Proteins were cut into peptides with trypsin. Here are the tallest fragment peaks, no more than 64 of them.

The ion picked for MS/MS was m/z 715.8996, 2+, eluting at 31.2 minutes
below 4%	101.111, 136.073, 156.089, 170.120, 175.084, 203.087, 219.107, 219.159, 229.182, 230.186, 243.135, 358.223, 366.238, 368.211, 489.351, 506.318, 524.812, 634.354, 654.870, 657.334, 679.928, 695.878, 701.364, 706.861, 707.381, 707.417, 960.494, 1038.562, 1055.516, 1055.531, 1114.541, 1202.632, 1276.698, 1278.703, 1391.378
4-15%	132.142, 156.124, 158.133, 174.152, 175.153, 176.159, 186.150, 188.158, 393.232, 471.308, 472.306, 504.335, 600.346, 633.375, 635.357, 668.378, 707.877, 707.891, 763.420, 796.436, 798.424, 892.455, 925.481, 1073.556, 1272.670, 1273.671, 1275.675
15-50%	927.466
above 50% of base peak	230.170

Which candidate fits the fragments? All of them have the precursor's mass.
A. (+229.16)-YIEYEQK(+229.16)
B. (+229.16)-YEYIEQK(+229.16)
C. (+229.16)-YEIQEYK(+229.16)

A fits best.

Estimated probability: 99%
Fragment ions:
136.073 → immonium Y
230.170 → cleaved tag
393.232 → b1
504.335 → y2
506.318 → b2
633.375 → y3
635.357 → b3
707.381 → p-NH3++
707.877 → p-NH3++ M+1
796.436 → y4
798.424 → b4
925.481 → y5
927.466 → b5
1038.562 → y6
1055.531 → b6